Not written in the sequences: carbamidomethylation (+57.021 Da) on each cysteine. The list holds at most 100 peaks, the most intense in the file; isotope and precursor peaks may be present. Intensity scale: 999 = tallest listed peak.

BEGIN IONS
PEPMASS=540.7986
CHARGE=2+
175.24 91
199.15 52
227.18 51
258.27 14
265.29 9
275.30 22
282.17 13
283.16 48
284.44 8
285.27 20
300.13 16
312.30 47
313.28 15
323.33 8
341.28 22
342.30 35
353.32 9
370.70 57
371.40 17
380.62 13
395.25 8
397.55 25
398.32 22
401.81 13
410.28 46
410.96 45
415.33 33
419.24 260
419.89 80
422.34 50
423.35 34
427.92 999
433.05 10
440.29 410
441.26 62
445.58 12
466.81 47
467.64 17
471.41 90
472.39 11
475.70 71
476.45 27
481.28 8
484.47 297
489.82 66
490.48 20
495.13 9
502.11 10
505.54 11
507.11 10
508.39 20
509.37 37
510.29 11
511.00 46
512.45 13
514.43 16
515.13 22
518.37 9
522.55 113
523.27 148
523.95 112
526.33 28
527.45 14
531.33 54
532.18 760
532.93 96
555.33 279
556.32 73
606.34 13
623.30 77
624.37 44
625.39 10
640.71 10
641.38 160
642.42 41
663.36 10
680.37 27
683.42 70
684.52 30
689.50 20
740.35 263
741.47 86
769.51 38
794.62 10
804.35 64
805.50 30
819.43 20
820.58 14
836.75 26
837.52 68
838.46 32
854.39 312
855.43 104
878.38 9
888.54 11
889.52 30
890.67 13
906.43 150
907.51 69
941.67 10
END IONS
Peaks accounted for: 175.24 y1, 312.30 y2, 440.29 y3, 555.33 y4, 683.42 y5, 740.35 y6, 370.70 y6 2+, 854.39 y7, 427.92 y7 2+, 484.47 y8 2+, 227.18 b2, 341.28 b3, 398.32 b4, 526.33 b5, 641.38 b6, 769.51 b7, 906.43 b8, 422.34 y3-H2O, 837.52 y7-NH3, 508.39 b5-H2O, 509.37 b5-NH3, 623.30 b6-H2O, 889.52 b8-NH3, 199.15 a2, 532.18 precursor-H2O 2+, 441.26 y3 iso1, 510.29 b5-NH3 iso1, 527.45 b5 iso1, 556.32 y4 iso1, 642.42 b6 iso1, 684.52 y5 iso1, 741.47 y6 iso1, 838.46 y7-NH3 iso1, 855.43 y7 iso1, 890.67 b8-NH3 iso1, 907.51 b8 iso1
Possible identities:
1) LLNGKDQHR (high, 99%)
PTMs: none
Error: -0.9 ppm
Matched intensity: 69%
Cleavages seen: 8 of 8
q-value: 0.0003
Observed mass: 1079.583 Da
Order not fixed by the main ion series: none

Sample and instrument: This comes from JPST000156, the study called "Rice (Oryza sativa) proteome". The material is from Oryza sativa. Tryptic digests of cultured rice cell proteins, optionally fractionated by SCX or IEF; nanoLC-MS/MS on an LTQ Orbitrap hybrid ion trap-orbitrap. Sample conditions: material: undifferentiated cultured cells; extract: tryptic digest. The proteins were cleaved with trypsin. Instrument | LTQ Orbitrap. MS2 resolution: low (0.5 m/z tolerance).